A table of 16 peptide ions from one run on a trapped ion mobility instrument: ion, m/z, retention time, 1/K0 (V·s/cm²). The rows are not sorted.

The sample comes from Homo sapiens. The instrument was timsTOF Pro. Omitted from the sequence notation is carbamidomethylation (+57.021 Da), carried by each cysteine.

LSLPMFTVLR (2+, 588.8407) RT 89.6 min; 1/K0 = 0.887
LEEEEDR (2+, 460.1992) RT 9.1 min; 1/K0 = 0.792
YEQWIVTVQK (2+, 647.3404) RT 54.5 min; 1/K0 = 0.940
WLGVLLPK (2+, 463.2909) RT 71.6 min; 1/K0 = 0.822
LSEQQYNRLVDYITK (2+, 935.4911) RT 61.6 min; 1/K0 = 1.154
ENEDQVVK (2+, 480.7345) RT 14.4 min; 1/K0 = 0.814
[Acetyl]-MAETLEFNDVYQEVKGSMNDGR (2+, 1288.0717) RT 74.9 min; 1/K0 = 1.277
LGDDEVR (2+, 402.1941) RT 19.2 min; 1/K0 = 0.780
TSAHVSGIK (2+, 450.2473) RT 3.8 min; 1/K0 = 0.802
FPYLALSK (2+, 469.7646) RT 60.1 min; 1/K0 = 0.820
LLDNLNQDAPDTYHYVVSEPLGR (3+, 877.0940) RT 70.7 min; 1/K0 = 0.944
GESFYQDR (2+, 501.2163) RT 25.5 min; 1/K0 = 0.834
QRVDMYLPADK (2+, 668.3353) RT 38.8 min; 1/K0 = 0.947
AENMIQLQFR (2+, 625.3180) RT 59.7 min; 1/K0 = 0.930
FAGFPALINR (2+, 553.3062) RT 69.1 min; 1/K0 = 0.864
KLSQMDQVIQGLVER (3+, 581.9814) RT 69.1 min; 1/K0 = 0.814